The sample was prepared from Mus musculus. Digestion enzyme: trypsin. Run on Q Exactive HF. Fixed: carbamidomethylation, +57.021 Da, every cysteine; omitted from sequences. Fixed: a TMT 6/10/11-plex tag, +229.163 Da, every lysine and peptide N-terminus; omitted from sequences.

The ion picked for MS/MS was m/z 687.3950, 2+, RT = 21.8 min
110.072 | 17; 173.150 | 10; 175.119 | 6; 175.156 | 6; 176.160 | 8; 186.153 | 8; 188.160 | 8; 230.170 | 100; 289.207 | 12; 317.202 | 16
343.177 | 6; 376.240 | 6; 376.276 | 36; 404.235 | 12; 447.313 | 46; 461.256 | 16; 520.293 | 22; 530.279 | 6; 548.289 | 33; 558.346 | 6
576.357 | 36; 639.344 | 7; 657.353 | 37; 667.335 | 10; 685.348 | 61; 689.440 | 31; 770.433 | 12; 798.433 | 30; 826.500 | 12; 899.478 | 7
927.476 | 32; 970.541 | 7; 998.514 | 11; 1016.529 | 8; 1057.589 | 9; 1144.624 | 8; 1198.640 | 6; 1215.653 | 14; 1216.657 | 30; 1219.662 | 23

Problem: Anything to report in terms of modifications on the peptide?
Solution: None to report.

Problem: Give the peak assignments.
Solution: 376.28 is y1; 447.31 is y2; 576.36 is y3; 689.44 is y4; 826.50 is y5; 1057.59 is y8; 317.20 is b1; 404.24 is b2; 461.26 is b3; 548.29 is b4; 685.35 is b5; 343.18 is b5++; 798.43 is b6; 927.48 is b7; 998.51 is b8; 558.35 is y3-H2O; 520.29 is y8-H2O++; 530.28 is b4-H2O; 667.34 is b5-H2O; 289.21 is a1; 376.24 is a2; 657.35 is a5; 770.43 is a6; 899.48 is a7; 110.07 is imm(H); 230.17 is intact tag

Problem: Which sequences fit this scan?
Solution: SSGSHLEAK
Match confidence: confident, 99%